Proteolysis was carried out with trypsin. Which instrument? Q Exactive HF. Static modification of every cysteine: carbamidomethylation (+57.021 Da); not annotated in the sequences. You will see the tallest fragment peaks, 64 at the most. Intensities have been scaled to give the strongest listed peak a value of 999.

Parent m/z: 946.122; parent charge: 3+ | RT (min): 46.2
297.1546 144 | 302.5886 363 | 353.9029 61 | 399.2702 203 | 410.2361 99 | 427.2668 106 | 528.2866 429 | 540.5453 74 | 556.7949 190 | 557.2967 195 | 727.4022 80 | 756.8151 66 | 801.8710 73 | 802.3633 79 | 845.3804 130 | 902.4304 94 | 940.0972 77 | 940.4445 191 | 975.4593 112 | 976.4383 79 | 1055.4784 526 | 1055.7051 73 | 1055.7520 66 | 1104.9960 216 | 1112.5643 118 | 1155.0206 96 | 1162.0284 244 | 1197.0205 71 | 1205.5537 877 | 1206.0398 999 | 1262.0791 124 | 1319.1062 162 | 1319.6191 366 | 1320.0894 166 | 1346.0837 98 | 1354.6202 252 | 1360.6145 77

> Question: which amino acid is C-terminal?
Residue: arginine (R).

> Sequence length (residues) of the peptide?
25 residues.

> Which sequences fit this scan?
1. KANISNVCFLSSAGCDLAERDQQPR, 99%

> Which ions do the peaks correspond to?
1205.5537  y21^2
1055.4784  y18^2
528.2866  y4
1319.6191  y23^2 iso1
1354.6202  y24^2
1162.0284  y20^2
1104.9960  y19^2
399.2702  a4
557.2967  y9^2 iso1
940.4445  parent-NH3^3
556.7949  y9^2
1319.1062  y23^2
297.1546  b3-NH3
845.3804  y15^2
1262.0791  y22^2
1112.5643  y9
975.4593  y17^2
427.2668  b4
410.2361  b4-NH3
1155.0206  b21^2
727.4022  b7
801.8710  y14^2
1197.0205  y21-NH3^2

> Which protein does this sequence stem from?
NmrA-like domain-containing protein (ASPBRDRAFT_208055, A0A1L9UF33), residues 103 to 127.

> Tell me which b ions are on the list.
b4, b7 and b21.

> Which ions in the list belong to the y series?
y4, y9, y14, y15, y17, y18, y19, y20, y21, y22, y23 and y24.

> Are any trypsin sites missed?
2 missed, following K1 and R20.